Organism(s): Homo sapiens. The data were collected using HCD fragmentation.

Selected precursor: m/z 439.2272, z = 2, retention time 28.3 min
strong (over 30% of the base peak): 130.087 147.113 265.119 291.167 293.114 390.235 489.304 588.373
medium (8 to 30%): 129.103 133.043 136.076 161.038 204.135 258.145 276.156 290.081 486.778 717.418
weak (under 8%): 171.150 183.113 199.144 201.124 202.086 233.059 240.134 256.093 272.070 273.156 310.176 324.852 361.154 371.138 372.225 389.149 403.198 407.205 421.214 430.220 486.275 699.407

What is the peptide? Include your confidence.
C(+57.02)EVVVSGK, probability 0.99

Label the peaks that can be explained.
129.103 y1-H2O+, 130.087 y1-NH3+, 133.043 a1+, 147.113 y1+, 171.150 internal-VV-CO, 199.144 internal-VV, 204.135 y2+, 272.070 b2-H2O+, 273.156 y3-H2O+, 290.081 b2+, 291.167 y3+, 361.154 a3+, 371.138 b3-H2O+, 372.225 y4-H2O+, 389.149 b3+, 390.235 y4+, 430.220 precursor-H2O++, 489.304 y5+, 588.373 y6+, 699.407 y7-H2O+, 717.418 y7+

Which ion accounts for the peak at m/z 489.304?
m/z 489.304 is assigned as y5+, that is, the last 5 residues (VVSGK), charge 1+.